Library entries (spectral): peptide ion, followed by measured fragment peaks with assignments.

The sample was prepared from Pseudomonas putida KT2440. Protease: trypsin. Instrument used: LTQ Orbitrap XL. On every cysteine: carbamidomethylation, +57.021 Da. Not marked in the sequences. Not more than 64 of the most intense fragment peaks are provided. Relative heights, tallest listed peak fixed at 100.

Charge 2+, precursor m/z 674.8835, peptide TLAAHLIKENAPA
110.071	40	imm H
129.102	29	?
136.076	10	?
147.113	2	?
169.097	5	y2-H2O
175.119	10	?
187.107	100	y2
187.143	30	a2
215.139	13	b2
258.143	5	y3
286.176	7	b3
464.732	15	?
471.695	2	?
494.272	2	b5
607.360	10	b6
644.336	2	?
720.439	5	b7
729.321	5	?
885.420	6	?
928.450	8	?
1162.662	24	b11
Conf.: 0.99

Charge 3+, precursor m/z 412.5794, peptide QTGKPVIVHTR
86.097	76	imm L/I
110.071	26	imm H
129.102	83	?
169.134	35	internal PV-CO
175.119	22	y1
186.124	41	internal GK
197.129	21	internal PV
207.116	46	y3^2
256.651	22	y4^2
276.167	33	y2
283.176	33	internal GKP
339.720	49	?
400.900	20	?
406.576	93	parent-H2O^3
512.294	100	y4
594.327	37	b6-NH3
625.377	52	y5
707.409	15	b7-NH3
821.498	17	y7
Conf.: 0.99

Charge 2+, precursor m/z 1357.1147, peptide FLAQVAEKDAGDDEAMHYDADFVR
261.160	9	b2
421.254	92	y3
607.318	100	y5
885.411	31	y7
1002.525	47	b9
1022.455	25	y8
1078.457	9	?
1224.546	10	y10
1227.542	10	?
1245.622	32	b12
1348.112	62	parent-H2O^2
1348.597	97	parent-NH3^2
1353.591	40	y11
1360.641	9	b13
1468.617	44	y12
1640.665	25	y14
1711.697	84	y15
1826.723	64	y16
1828.804	19	b17
1954.825	36	y17
2106.912	23	b19
2154.917	34	y19
Conf.: 0.99